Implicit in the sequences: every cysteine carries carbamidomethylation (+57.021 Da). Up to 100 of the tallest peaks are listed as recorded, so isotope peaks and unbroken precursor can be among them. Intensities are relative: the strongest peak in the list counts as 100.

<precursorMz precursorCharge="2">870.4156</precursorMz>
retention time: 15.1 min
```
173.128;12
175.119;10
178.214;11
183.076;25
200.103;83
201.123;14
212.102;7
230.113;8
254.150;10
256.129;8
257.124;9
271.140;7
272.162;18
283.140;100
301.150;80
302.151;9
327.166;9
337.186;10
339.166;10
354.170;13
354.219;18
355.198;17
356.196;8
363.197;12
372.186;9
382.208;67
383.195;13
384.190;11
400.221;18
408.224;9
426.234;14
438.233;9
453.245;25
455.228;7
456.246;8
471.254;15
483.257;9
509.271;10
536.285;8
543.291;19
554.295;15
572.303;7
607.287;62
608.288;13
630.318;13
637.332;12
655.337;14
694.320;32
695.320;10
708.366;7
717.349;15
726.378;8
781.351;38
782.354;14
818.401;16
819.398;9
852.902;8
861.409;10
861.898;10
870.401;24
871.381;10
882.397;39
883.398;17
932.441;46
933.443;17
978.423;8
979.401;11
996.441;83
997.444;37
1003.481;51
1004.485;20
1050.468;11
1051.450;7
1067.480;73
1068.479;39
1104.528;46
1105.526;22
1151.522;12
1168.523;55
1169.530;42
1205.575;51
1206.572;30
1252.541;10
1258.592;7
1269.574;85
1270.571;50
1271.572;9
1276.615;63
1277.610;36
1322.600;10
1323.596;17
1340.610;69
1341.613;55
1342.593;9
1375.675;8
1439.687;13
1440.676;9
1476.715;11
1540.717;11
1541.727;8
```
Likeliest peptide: AQTVATTANTSSPM(+15.99)STR, firm, 99%
Theoretical neutral mass: 1738.8156 Da
Explained intensity: 85%
Bonds covered: 13 of 16
Precursor neutral mass: 1738.817 Da
Annotation: int TV-CO = 173.128 | y1 = 175.119 | b2-NH3 = 183.076 | b2 = 200.103 | int TV = 201.123 | int QT-H2O = 212.102 | int QT = 230.113 | int TVA-H2O = 254.150 | int TVA = 272.162 | b3-H2O = 283.140 | b3 = 301.150 | b3 M+1 = 302.151 | y3 = 363.197 | b4-H2O = 382.208 | b4-NH3 = 383.195 | b4 = 400.221 | b5-H2O = 453.245 | b5 = 471.254 | y5-CH4SO = 543.291 | b6-H2O = 554.295 | b6 = 572.303 | y5 = 607.287 | y5 M+1 = 608.288 | y6-CH4SO = 630.318 | b7-H2O = 655.337 | y6 = 694.320 | y6 M+1 = 695.320 | y7-CH4SO = 717.349 | b8-H2O = 726.378 | y7 = 781.351 | y7 M+1 = 782.354 | y8-CH4SO = 818.401 | y8-CH4SO M+1 = 819.398 | precursor-H2O^2 = 861.409 | precursor-NH3^2 = 861.898 | y8 = 882.397 | y8 M+1 = 883.398 | y9-CH4SO = 932.441 | y9-CH4SO M+1 = 933.443 | y9-H2O = 978.423 | y9 = 996.441 | y9 M+1 = 997.444 | y10-CH4SO = 1003.481 | y10-CH4SO M+1 = 1004.485 | y10 = 1067.480 | y10 M+1 = 1068.479 | y11-CH4SO = 1104.528 | y11-CH4SO M+1 = 1105.526 | y11 = 1168.523 | y11 M+1 = 1169.530 | y12-CH4SO = 1205.575 | y12-CH4SO M+1 = 1206.572 | y12-NH3 = 1252.541 | y12 = 1269.574 | y12 M+1 = 1270.571 | y12 M+2 = 1271.572 | y13-CH4SO = 1276.615 | y13-CH4SO M+1 = 1277.610 | y13-H2O = 1322.600 | y13-NH3 = 1323.596 | y13 = 1340.610 | y13 M+1 = 1341.613 | y14-CH4SO = 1375.675 | y14 = 1439.687 | y14 M+1 = 1440.676 | y15-CH4SO = 1476.715 | y15 = 1540.717 | y15 M+1 = 1541.727

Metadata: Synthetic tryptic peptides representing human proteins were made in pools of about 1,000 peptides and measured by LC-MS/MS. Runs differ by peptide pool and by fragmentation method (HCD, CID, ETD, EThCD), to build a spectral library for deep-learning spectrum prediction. Spectra were recorded on Orbitrap Fusion ETD using HCD fragmentation. No biological sample was used; the peptides were synthesised.